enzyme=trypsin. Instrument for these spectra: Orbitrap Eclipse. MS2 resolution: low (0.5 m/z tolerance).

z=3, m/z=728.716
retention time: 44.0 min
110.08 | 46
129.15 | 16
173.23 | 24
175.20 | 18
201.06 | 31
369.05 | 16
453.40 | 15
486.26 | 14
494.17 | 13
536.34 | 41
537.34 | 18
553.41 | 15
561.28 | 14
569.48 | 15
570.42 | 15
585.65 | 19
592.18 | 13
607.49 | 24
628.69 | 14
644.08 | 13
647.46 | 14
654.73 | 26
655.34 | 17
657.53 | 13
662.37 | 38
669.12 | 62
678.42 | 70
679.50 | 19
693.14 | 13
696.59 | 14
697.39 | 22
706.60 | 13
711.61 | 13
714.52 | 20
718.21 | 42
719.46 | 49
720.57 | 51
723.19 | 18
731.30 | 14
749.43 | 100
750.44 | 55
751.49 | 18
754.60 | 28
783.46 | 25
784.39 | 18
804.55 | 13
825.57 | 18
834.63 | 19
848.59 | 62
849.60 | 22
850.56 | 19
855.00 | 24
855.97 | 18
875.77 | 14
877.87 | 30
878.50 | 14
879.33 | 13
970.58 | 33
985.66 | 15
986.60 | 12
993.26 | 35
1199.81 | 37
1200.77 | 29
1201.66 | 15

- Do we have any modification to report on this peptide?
  None to report.

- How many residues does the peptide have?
  Peptide length = 20 residues.

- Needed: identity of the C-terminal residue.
  R (arginine).

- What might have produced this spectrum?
  AETESTKPELLHVAAAPTYR 0.99

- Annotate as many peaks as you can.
  175.20  y1 +R
536.34  y4 +PTY
607.49  y5 +A
678.42  y6 +A
749.43  y7 +A
848.59  y8 +V
985.66  y9 +H
719.46  y13++
783.46  y14++ +K
877.87  y16++ +ST
585.65  y16+++
628.69  y17+++ +E
662.37  y18+++ +T
201.06  b2 +AE
1199.81  b11
669.12  b12++ +H
718.21  b13++ +V
173.23  a2
110.08  imm H
537.34  y4 iso1
679.50  y6 iso1
750.44  y7 iso1
849.60  y8 iso1
1200.77  b11 iso1

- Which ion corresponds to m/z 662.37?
  For m/z 662.37, the assignment is y18+++: the last 18 residues (TESTKPELLHVAAAPTYR), charge 3+.